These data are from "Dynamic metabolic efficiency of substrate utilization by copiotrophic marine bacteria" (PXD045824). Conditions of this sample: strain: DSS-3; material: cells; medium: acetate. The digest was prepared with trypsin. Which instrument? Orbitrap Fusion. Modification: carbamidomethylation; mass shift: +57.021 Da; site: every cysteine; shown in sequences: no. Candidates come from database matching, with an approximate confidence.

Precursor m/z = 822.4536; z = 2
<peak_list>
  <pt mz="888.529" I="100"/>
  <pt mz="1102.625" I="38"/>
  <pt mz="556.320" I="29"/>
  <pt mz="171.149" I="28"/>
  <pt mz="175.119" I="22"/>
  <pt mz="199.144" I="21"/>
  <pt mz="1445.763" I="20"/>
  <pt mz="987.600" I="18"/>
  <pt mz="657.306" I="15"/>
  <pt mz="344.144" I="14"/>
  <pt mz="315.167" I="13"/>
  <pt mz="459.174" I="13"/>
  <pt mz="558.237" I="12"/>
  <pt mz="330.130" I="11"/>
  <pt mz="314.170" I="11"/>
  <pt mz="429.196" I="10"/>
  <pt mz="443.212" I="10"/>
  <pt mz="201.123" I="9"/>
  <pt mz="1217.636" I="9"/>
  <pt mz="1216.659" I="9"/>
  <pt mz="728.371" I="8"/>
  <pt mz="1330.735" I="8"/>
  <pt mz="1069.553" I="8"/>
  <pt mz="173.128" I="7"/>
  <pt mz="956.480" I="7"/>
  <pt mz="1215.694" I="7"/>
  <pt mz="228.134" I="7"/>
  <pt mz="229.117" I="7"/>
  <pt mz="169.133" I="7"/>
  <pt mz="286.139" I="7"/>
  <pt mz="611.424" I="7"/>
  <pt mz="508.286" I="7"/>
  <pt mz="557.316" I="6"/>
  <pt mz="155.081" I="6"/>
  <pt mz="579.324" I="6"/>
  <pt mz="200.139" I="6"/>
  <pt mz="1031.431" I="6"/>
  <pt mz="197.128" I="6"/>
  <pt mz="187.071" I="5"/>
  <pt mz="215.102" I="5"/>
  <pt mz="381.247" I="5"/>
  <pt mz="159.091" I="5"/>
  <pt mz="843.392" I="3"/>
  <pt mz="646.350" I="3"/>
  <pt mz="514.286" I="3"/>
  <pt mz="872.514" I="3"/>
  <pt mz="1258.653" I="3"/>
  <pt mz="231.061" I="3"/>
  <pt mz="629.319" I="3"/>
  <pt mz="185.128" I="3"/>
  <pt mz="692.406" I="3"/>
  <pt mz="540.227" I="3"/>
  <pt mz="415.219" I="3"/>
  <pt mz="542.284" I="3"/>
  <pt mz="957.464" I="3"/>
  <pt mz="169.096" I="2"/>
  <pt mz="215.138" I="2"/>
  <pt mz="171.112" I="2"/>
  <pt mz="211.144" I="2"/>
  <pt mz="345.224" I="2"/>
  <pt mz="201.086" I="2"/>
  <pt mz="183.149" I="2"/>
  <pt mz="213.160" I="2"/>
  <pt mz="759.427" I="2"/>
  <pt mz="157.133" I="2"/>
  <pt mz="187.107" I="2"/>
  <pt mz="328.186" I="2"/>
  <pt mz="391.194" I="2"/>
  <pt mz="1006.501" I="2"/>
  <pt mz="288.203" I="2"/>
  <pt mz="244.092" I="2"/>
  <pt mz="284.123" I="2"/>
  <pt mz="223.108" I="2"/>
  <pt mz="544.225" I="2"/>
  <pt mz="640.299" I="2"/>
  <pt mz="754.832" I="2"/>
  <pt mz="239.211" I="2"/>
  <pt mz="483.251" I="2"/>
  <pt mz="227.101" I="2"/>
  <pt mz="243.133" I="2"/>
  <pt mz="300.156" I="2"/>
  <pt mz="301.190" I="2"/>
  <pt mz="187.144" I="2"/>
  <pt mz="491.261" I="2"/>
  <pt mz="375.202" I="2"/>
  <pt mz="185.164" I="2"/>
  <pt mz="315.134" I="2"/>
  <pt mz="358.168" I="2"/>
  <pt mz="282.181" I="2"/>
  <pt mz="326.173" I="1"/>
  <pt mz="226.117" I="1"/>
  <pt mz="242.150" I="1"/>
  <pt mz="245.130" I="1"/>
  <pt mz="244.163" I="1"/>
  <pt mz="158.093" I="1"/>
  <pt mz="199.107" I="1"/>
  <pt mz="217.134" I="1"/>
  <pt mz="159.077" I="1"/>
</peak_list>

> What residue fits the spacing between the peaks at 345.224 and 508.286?
For a gap of 163.062, the match is tyrosine (Y), with residue mass 163.063.

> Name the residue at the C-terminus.
R (arginine).

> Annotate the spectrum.
175.119: y1 +R | 288.203: y2 +L | 345.224: y3 +G | 508.286: y4 +Y | 579.324: y5 +A | 692.406: y6 +L | 888.529: y8 +PV | 987.600: y9 +V | 1102.625: y10 +D | 1330.735: y12 +DL | 1445.763: y13 +D | 199.144: b2 +VV | 314.170: b3 +D | 429.196: b4 +D | 542.284: b5 +L | 657.306: b6 +D | 158.093: y1-NH3 | 491.261: y4-NH3 | 171.149: a2 | 514.286: a5 | 157.133: internal-LA-CO | 169.133: internal-VP-CO | 171.112: internal-GL | 185.128: internal-LA | 185.164: internal-VL-CO | 187.107: internal-VD-CO | 197.128: internal-VP | 213.160: internal-VL | 215.102: internal-VD | 229.117: internal-DL | 231.061: internal-DD | 328.186: internal-LDV | 330.130: internal-VDD | 344.144: internal-DDL | 381.247: internal-PVLA | 443.212: internal-VDDL | 459.174: internal-DDLD

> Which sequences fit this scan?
{"VVDDLDVPVLAYGLR": "99%"}
Another precursor seems to contribute: SINIFLLDGDPNGIR/2 at m/z 822.44, with 201.123: b2 | 315.167: b3 | 556.320: y5 | 728.371: y7 | 843.392: y8 | 956.480: y9